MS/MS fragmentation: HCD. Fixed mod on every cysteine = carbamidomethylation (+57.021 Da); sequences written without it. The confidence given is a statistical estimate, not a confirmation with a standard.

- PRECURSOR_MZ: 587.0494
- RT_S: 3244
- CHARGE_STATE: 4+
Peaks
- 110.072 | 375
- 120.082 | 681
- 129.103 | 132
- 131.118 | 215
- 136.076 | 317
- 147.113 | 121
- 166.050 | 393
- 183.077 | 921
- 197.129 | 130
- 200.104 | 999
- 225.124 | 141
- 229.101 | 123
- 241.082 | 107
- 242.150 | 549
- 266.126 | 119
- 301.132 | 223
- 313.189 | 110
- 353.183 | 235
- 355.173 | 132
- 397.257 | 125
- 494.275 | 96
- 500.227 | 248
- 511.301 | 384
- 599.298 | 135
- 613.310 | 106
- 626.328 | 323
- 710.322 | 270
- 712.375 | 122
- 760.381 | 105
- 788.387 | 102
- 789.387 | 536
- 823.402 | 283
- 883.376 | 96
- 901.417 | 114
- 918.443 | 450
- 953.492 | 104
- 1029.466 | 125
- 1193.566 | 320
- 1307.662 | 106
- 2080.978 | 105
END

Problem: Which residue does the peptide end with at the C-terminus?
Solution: K, that is, lysine.

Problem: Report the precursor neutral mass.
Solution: The value is 2344.168 Da, the product of (m/z − 1.00728) and 4.

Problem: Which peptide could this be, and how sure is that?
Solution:
* AQLQVAYHQLFQEYDNHIK (0.99)

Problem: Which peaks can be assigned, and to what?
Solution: 110.072 is immonium H; 120.082 is immonium F; 129.103 is y1-18; 136.076 is immonium Y; 147.113 is y1; 183.077 is b2-17; 200.104 is b2; 242.150 is QL internal; 266.126 is HQ internal; 301.132 is YH internal; 313.189 is b3; 397.257 is y3; 494.275 is y4-17; 500.227 is AYHQ internal; 511.301 is y4; 626.328 is y5; 789.387 is y6; 901.417 is y7-17; 918.443 is y7; 1029.466 is y8-17; 1193.566 is y9